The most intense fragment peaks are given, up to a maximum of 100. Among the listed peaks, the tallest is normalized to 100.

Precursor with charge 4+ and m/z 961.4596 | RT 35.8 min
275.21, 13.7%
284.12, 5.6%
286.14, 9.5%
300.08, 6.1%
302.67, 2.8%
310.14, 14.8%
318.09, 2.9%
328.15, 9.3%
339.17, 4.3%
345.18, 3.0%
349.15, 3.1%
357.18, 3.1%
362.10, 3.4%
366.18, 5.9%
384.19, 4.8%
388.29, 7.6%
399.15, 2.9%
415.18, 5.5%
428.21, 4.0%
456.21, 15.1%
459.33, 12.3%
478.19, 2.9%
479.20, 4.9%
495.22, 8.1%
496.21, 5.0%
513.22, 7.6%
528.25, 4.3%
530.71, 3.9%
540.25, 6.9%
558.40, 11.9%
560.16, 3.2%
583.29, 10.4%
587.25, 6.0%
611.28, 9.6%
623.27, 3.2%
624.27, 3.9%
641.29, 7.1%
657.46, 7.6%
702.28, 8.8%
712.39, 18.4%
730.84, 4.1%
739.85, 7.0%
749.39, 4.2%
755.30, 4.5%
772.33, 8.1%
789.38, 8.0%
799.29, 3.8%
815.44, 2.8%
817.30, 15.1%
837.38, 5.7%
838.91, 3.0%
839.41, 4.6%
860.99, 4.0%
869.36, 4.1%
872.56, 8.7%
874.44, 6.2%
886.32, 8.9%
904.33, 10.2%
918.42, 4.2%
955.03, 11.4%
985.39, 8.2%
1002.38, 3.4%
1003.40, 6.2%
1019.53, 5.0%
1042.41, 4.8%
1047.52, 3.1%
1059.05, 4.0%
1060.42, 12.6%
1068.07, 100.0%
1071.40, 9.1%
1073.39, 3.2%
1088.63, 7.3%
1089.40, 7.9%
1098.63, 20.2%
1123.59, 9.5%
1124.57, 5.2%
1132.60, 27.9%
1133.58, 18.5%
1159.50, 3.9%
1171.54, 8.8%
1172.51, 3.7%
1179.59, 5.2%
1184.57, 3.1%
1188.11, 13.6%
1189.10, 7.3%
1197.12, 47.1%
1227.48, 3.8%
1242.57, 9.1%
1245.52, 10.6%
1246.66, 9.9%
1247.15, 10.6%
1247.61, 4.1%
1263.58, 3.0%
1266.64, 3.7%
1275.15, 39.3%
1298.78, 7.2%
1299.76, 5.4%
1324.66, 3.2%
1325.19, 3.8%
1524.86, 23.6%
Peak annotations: none
Plausible peptides: none found

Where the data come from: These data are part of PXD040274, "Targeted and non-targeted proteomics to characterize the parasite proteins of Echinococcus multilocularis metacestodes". Species of origin: Echinococcus multilocularis. Proteins were digested with trypsin. The fragments were produced by HCD.